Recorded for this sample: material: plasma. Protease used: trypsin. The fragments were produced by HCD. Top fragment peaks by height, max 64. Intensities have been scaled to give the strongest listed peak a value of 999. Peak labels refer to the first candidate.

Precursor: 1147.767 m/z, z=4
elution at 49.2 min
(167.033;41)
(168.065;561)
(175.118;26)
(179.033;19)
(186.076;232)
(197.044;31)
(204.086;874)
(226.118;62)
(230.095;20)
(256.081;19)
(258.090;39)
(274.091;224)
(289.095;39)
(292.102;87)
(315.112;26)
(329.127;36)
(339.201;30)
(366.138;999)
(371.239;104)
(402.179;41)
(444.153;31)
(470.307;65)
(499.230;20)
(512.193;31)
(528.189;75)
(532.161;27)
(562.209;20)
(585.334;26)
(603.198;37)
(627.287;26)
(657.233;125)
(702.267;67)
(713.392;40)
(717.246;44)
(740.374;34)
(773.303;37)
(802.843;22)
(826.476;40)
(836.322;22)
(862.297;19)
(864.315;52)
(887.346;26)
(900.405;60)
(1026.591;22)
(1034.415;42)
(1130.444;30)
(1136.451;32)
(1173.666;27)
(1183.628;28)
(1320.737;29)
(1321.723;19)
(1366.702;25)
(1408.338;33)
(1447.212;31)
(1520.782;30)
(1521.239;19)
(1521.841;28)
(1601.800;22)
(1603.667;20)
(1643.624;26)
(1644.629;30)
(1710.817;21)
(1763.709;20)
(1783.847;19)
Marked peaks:
mz,ion
175.118,y1 +R
371.239,y3 +PV
470.307,y4 +V
585.334,y5 +D
713.392,y6 +Q
826.476,y7 +L
1026.591,y9 +TV
1173.666,y10 +F
1320.737,y11 +F
168.065,oxonium HexNAc-2H2O
186.076,oxonium HexNAc-H2O
204.086,oxonium HexNAc
274.091,oxonium NeuAc-H2O
292.102,oxonium NeuAc
366.138,oxonium HexHexNAc
512.193,oxonium HexHexNAcFuc
528.189,oxonium Hex2HexNAc
657.233,oxonium HexHexNAcNeuAc
1183.628,Y1++
1447.212,Y4++
Likeliest peptide: VSN[Glycan:HexNAc5Hex6Fuc1NeuAc1]QTLSLFFTVLQDVPVR
Confidence in the match: high
Mods: an N-glycan of composition HexNAc5Hex6Fuc1NeuAc1 on N3; Formula: C192H311N31O96; Monoisotopic mass: 4587.0407 Da; Share of listed intensity explained: 73%; Order taken from the database: V1-L8, T11-V12, P17-V18